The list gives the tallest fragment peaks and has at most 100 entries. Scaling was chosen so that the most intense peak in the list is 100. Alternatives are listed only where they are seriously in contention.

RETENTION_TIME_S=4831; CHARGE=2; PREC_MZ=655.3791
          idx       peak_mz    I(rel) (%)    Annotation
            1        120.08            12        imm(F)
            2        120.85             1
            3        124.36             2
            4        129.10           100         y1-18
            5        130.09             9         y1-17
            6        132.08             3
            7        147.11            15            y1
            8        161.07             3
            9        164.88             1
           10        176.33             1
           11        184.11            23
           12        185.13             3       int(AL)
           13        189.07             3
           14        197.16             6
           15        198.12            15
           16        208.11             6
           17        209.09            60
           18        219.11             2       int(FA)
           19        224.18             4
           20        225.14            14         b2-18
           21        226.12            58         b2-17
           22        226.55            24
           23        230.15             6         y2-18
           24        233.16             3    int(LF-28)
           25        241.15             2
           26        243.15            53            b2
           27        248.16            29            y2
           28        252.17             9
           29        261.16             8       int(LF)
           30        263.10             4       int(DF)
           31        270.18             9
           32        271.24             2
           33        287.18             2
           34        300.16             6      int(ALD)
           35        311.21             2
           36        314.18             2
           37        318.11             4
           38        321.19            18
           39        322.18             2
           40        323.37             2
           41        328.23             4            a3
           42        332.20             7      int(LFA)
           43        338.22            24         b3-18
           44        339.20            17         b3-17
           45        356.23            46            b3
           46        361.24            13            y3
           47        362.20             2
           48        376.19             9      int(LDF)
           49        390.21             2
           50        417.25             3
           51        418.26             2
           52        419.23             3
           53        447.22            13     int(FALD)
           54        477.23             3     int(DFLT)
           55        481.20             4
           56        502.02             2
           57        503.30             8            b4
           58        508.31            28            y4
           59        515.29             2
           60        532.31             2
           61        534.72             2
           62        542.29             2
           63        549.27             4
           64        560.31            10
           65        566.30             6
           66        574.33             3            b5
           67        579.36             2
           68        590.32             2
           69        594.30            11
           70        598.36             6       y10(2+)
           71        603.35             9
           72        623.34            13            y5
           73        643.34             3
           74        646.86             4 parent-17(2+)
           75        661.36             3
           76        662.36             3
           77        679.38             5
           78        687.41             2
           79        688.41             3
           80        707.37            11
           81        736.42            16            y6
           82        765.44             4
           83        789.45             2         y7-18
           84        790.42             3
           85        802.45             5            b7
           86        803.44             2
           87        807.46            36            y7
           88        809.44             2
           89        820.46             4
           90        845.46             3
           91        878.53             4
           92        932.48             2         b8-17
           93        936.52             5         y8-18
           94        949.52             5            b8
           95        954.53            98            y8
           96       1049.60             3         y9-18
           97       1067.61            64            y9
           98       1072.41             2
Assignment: NKLFALDFLTK
Confidence in the match: 0.99
PTMs: none
Molecular formula: C63H100N14O16
Precursor error: -0.4 ppm
Share of listed intensity explained: 70%
Bond coverage: 10 of 10
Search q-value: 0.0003
Observed mass: 1308.744 Da
Stretches of unproven order: none

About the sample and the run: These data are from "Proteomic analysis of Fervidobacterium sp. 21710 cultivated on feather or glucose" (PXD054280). Protease used: trypsin. Instrument: Orbitrap Exploris 480.